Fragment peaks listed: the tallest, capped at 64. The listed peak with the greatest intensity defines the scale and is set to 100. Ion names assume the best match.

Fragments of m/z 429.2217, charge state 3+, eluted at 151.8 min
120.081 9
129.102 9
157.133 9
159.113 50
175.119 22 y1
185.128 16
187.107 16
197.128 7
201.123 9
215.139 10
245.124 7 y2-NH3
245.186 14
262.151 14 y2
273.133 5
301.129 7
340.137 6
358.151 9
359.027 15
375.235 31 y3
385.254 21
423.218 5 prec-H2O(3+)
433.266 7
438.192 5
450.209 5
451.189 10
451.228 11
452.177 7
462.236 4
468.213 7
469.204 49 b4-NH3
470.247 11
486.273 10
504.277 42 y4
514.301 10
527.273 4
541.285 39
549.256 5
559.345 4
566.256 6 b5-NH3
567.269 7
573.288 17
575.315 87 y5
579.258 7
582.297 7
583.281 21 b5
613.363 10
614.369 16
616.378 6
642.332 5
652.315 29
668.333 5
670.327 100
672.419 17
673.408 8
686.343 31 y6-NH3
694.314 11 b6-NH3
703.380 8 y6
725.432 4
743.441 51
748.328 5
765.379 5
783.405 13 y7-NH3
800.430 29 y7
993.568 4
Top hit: QNKDPQAEISR
Conf.: 0.99
Other candidates: none in contention
PTMs: none
Elemental formula: C52H88N18O20
Calculated monoisotopic mass: 1284.6422 Da
Precursor error: +0.8 ppm
From protein: DNA-directed RNA polymerase subunit alpha (rpoA, A0A6N2SCI2)
Location: 151-161
Species: Schaalia odontolytica
Measured neutral mass: 1284.643 Da
Termini: one end was not made by the enzyme

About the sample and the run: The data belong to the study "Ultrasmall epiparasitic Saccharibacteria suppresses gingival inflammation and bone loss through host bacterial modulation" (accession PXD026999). Biological source: Schaalia odontolytica. Conditions of this sample: material: cell wall; medium: brain heart infusion (BHI) broth; time: 24 h growth; extract: mutanolysin-released cell wall proteins. Protease: trypsin. The experiment used Orbitrap Fusion as its mass spectrometer.